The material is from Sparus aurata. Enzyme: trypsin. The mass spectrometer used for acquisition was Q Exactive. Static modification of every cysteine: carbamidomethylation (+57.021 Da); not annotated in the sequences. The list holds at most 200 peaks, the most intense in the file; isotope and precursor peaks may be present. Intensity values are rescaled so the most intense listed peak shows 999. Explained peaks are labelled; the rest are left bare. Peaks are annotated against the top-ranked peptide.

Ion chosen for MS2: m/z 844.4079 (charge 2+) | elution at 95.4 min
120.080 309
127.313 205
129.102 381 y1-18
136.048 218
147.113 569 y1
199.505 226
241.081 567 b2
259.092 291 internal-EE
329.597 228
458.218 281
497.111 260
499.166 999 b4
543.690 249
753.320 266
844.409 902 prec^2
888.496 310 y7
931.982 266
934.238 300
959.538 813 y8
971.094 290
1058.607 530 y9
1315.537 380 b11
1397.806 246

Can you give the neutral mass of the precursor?
1686.801 Da = 2 × (m/z − 1.00728).

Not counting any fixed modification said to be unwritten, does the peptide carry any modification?
Yes. Reportable: cyclisation to pyroglutamate on the N-terminus.

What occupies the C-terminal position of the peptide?
K, that is, lysine.

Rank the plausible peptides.
[Gln->pyro-Glu]-QEEEMVAKEEELIK
Posterior probability: 99%

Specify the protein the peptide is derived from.
Myosin-9 (MYH9, A0A671YDP7), residues 869 to 882.